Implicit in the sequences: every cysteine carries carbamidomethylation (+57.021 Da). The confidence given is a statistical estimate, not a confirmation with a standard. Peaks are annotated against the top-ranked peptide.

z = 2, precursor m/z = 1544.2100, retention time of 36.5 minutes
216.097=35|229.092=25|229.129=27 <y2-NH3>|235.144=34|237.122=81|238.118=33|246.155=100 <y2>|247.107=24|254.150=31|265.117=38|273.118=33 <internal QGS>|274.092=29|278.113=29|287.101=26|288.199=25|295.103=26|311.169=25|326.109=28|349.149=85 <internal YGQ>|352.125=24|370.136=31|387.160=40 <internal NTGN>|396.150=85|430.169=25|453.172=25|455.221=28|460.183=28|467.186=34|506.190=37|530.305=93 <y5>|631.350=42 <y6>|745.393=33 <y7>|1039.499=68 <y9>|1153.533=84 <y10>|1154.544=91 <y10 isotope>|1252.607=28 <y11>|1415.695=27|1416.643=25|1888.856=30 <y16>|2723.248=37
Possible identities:
- ITYGQGSGTAVYNNNMYVNMYNTGNIAR selected as M+1	0.90
Modified residues: none
Bonds covered: 8 of 27
Order taken from the database: I1-Y12, N13-Y17, M20-Y21, G24-I26, A27-R28

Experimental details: Source species: Homo sapiens. Experimental condition: material: urinary exosomes. Proteolysis: trypsin. Fragmentation method: HCD.